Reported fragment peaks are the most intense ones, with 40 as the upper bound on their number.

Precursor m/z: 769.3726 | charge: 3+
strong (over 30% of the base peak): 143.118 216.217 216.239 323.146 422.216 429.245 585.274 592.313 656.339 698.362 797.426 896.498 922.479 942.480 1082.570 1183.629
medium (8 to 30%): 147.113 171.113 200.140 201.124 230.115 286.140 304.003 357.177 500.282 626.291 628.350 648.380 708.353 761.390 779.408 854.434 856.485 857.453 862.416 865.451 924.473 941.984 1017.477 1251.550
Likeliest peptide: AVTDSINQLISM(ox)C(cam)TQQAPGQK (prob. 0.90)
Calculated monoisotopic mass: 2305.1042 Da
Error: -3.6 ppm
Explained intensity: 27%
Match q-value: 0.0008
Source protein: Talin 1 (TLN1, A0AAA9RW41)
Residues: 1358-1378
Protein's organism: Bos taurus
Measured neutral mass: 2305.096 Da
Annotated peaks: 429.25 (y4); 942.48 (b9); 143.12 (a2); 1251.55 (y11); 171.11 (b2); 924.47 (b9-H2O); 1017.48 (y9); 500.28 (y5); 628.35 (y6); 147.11 (y1); 857.45 (y8)

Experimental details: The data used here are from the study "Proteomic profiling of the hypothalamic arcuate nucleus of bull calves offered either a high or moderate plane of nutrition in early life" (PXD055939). Sample species: Bos taurus. Experimental condition: material: hypothalamic arcuate nucleus. Digest: trypsin. Tandem mass spectra were obtained on Q Exactive HF by means of HCD fragmentation.